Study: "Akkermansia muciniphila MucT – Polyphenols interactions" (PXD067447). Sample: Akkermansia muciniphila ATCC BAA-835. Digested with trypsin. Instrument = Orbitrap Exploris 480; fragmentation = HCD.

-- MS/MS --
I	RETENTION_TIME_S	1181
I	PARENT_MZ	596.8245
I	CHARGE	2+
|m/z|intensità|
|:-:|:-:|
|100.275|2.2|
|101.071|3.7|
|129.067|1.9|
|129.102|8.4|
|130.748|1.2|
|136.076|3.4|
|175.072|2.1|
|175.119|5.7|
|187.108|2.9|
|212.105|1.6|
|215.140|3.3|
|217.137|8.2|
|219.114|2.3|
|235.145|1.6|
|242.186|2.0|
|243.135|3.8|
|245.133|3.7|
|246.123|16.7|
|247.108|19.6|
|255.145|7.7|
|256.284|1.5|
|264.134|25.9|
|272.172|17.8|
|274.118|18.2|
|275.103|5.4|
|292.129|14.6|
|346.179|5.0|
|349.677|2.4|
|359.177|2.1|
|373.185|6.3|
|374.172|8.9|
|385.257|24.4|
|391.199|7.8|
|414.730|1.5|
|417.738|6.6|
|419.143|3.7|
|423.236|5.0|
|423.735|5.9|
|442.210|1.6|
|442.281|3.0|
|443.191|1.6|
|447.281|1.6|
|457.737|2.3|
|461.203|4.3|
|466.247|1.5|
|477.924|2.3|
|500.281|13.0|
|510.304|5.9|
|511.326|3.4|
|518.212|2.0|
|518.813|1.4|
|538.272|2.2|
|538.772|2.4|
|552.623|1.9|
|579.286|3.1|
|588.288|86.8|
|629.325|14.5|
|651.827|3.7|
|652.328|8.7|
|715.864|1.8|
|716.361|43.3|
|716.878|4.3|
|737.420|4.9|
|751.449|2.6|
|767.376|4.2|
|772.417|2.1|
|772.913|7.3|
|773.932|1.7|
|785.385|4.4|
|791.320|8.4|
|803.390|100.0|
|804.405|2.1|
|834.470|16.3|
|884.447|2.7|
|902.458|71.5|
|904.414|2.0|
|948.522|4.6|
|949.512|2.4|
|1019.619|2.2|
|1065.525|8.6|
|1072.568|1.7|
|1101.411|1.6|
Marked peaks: y5 at 511.33, y7 +PE at 737.42, y8 +P at 834.47, y8++ at 417.74, y9 +N at 948.52, b2 +ML at 245.13, b3 +N at 359.18, y1-H2O at 129.10, y9-NH3++ at 466.25, a2 at 217.14
Candidates, best first:
#1 MLNPPEPAPVK (90%)
Intensity explained: 8%
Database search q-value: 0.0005
Protein: ParB-like partition protein (Amuc_0133, B2ULT3)
Residues: 225-235
Measured neutral mass: 1191.634 Da
Residues whose order the peaks leave open: M1-L2, P5-E6, P7-K11
Probably co-isolated: QYVSSEDIPR, 2+, precursor 597.29. Ions: y1 at 175.12, y2 at 272.17, b2 at 292.13, y3 at 385.26, b3 at 391.20, y4 at 500.28, y5 at 629.33, y6 at 716.36, y7 at 803.39, y8 at 902.46, y9 at 1065.53